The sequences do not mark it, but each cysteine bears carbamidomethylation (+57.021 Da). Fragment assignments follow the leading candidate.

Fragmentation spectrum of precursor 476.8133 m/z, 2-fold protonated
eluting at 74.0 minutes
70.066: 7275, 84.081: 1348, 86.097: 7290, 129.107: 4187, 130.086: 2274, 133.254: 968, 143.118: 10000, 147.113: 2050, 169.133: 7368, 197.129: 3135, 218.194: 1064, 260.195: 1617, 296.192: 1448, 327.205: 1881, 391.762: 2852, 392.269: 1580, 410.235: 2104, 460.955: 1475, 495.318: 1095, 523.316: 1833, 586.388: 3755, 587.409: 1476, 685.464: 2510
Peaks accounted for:
147.113  y1 +K
260.195  y2 +L
586.388  y5 +VNL
685.464  y6 +V
391.762  y7^2 +P
130.086  y1-NH3
143.118  a2
169.133  internal-PV-CO
197.129  internal-PV
327.205  internal-VNL
70.066  imm. P
84.081  imm. K-NH3
86.097  imm. L/I
Proposed peptides:
- GLPVVNLLK (prob. 99%)
Chemical formula: C45H81N11O11
Mass error: +0.4 ppm
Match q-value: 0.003
Protein's organism: Streptococcus pneumoniae
Observed mass: 951.612 Da

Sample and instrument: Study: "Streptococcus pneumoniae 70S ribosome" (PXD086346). The material is from Streptococcus pneumoniae TIGR4. The sample: strain: TIGR4; material: purified 70S ribosome; extract: in-gel trypsin digest, three gel slices. Enzymatic digestion was performed using trypsin. Spectra were acquired on Q Exactive HF.